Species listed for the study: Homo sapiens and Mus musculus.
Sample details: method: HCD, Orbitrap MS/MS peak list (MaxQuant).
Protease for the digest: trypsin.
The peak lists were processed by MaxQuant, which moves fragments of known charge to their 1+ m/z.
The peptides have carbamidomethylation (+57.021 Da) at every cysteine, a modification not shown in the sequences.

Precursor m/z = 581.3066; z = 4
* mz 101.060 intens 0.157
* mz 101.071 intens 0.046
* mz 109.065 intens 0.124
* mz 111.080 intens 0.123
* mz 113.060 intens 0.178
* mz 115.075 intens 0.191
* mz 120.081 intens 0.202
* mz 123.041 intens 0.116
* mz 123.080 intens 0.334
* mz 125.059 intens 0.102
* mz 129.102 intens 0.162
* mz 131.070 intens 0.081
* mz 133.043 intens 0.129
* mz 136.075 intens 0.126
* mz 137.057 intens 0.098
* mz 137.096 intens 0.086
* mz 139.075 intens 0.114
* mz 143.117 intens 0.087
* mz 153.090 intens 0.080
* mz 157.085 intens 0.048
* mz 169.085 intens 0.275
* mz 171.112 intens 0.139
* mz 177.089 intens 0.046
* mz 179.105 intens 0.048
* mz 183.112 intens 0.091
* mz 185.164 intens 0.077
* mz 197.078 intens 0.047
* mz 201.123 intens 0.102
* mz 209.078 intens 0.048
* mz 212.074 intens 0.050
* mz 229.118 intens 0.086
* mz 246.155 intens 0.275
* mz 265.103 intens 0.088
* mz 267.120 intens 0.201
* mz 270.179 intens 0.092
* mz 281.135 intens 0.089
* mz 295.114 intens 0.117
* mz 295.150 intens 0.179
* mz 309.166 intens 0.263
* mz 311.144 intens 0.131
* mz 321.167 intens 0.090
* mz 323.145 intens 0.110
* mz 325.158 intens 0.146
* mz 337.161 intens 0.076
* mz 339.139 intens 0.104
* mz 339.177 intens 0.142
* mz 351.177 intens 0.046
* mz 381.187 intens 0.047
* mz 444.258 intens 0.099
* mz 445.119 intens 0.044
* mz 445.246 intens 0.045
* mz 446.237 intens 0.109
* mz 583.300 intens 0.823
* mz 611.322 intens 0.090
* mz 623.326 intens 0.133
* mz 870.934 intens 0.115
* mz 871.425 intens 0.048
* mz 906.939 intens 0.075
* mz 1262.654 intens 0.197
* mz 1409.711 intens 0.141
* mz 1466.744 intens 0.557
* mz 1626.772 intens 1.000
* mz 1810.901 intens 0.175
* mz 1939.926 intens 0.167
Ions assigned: immonium Q (101.07); immonium F (120.08); immonium C(cam) (133.04); a2 (143.12); b2 (171.11); y2 (246.16); int. GLV (270.18); y5 (611.32); y10 (1262.65); y11 (1409.71); y12 (1466.74); y13 (1626.77); y15 (1810.90); y16 (1939.93)
Candidate sequences:
#1 IGLVEALCGFQFTFKHLDAR | 0.90
Formula: C107H164N28O28S; Monoisotopic mass: 2321.1991 Da; Precursor error: -0.8 ppm; Cleavages seen: 9 of 19; Protein's organism: Mus musculus; Order taken from the database: I1-G2, L3-V4, A6-L7, Q11-K15, H16-D18, A19-R20